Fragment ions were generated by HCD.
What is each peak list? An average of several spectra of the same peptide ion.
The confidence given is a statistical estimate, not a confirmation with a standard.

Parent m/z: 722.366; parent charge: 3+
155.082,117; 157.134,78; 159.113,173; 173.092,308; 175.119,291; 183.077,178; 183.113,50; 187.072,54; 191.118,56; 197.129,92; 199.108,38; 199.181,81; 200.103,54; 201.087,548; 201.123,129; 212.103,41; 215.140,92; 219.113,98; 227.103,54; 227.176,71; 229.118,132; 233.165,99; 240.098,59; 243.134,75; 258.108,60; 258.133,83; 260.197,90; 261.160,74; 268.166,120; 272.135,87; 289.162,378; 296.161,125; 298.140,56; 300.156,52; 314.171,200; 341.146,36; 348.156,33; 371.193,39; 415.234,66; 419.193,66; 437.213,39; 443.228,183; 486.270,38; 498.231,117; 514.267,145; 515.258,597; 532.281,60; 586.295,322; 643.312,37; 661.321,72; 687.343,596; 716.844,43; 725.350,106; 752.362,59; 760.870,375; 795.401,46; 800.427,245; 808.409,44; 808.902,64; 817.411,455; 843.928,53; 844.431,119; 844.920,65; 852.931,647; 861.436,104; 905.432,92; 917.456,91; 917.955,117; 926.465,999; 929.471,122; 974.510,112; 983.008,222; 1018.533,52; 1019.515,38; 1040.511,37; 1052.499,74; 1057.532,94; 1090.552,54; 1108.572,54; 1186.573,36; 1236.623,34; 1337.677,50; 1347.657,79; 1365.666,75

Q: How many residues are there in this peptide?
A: Peptide length = 19 residues.

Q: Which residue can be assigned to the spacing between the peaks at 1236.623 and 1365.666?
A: The spacing comes out at 129.043. That corresponds to glutamate (E), residue mass 129.043.

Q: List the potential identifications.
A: {"EAIFALAQIEQELTAPENR + a sodium ion in place of a proton (+21.982 Da) (site open)": 0.99}

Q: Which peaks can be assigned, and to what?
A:
a2: 173.092
y1: 175.119
b2-H2O: 183.077
internal FA-CO: 191.118
internal LT-H2O: 197.129
internal PE-CO: 199.108
internal AQ: 200.103
b2: 201.087
internal LT: 215.140
internal FA: 219.113
internal PE: 227.103
internal IF-CO: 233.165
internal QE-H2O: 240.098
internal EL: 243.134
internal QE: 258.108
y4^2: 258.133
internal IF: 261.160
y2-NH3: 272.135
y2: 289.162
b3-H2O: 296.161
internal APE: 298.140
b3: 314.171
internal PEN: 341.146
internal QEL: 371.193
b4-H2O: 443.228
y4-NH3: 498.231
b5-H2O: 514.267
y4: 515.258
b5: 532.281
y5: 586.295
y11^2: 661.321
y6: 687.343
y12-NH3^2: 716.844
y12^2: 725.350
y13-NH3^2: 752.362
y13^2: 760.870
y7: 800.427
y14-H2O^2: 808.409
y14-NH3^2: 808.902
y14^2: 817.411
y15-H2O^2: 843.928
y15^2: 852.931
y16-H2O^2: 917.456
y16-NH3^2: 917.955
y16^2: 926.465
y8: 929.471
y17^2: 983.008
y18^2: 1018.533
y9-NH3: 1040.511
y9: 1057.532
b10-H2O: 1090.552
b10: 1108.572
b11: 1236.623
a12: 1337.677
b12-H2O: 1347.657
b12: 1365.666

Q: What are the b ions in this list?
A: b2, b3, b5, b10, b11 and b12.

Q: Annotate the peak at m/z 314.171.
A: The peak at m/z 314.171 is the ion b3, which here means the first 3 residues (EAI), charge 1+.

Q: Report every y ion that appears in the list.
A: y1, y2, y4, y5, y6, y7, y8, y9, y11, y12, y13, y14, y15, y16, y17 and y18.

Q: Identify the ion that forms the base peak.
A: The peak at m/z 926.465 is y16^2: the last 16 residues (FALAQIEQELTAPENR), charge 2+.